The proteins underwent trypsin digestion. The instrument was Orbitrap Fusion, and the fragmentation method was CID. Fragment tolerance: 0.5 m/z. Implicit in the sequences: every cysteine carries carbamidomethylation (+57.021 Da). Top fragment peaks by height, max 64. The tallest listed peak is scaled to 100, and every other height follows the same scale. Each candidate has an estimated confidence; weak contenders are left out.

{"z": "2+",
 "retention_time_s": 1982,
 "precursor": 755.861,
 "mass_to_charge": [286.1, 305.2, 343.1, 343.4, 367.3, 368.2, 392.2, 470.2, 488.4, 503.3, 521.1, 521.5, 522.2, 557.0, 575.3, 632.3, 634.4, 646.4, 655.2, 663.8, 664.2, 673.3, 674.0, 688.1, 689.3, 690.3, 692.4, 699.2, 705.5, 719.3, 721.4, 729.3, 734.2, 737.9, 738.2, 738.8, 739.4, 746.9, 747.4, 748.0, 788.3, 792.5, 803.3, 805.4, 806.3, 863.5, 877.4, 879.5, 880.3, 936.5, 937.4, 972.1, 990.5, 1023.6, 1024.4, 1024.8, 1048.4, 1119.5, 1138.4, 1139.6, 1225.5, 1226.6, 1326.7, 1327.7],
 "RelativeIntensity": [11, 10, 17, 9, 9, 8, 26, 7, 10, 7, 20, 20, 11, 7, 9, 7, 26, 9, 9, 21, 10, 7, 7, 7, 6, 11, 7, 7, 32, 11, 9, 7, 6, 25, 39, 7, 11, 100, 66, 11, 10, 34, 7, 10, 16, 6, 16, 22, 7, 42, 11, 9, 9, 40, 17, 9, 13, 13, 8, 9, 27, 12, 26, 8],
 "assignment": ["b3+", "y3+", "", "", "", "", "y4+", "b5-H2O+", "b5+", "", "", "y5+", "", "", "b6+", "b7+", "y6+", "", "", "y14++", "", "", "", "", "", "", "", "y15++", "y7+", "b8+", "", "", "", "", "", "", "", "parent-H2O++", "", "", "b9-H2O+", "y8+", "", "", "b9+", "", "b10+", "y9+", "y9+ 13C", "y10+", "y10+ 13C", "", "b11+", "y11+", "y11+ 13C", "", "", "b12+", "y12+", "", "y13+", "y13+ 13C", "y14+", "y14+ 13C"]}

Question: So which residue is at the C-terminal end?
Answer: Lysine, K.

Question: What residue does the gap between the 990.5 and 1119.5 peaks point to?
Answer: The gap is 129.0, which matches glutamate (E), residue mass 129.0.

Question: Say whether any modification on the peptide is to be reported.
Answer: No modification to report.

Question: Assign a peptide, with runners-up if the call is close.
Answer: IATSDSGSSAIESGTK
Certainty: 99%

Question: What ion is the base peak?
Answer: m/z 746.9 = parent-H2O++; the whole peptide after loss of water.

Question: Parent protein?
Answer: Uncharacterized protein (AB1Y20_017967, A0AB34JM48), residues 189 to 204.

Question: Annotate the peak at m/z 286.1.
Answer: The identity of the m/z 286.1 peak is b3+: the first 3 residues (IAT), charge 1+.